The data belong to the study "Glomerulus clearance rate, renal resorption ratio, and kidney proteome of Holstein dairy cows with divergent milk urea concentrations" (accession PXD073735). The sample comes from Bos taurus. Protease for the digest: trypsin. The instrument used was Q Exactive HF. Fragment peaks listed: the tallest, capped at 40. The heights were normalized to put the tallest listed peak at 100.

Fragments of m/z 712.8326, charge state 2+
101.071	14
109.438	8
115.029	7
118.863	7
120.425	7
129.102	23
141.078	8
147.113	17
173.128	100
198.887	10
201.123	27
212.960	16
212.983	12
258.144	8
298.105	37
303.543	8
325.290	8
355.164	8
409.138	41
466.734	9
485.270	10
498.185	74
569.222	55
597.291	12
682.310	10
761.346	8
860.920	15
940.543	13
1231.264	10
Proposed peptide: TVGNIEELAAEC[+47.9847]K (90%)
Modifications: trioxidation on C12
Monoisotopic mass: 1423.6501 Da
Precursor error: +0.4 ppm
Intensity explained: 72%
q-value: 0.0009
Taxon: Bos taurus
Observed mass: 1423.651 Da
Stretches of unproven order: T1-V2, N4-I5, A10-E11
Peak assignments:
* 147.113 = y1
* 298.105 = y2
* 498.185 = y4
* 569.222 = y5
* 682.310 = y6
* 201.123 = b2
* 258.144 = b3
* 485.270 = b5
* 129.102 = y1-H2O
* 409.138 = y3-H2O
* 355.164 = b4-NH3
* 597.291 = b6-NH3
* 173.128 = a2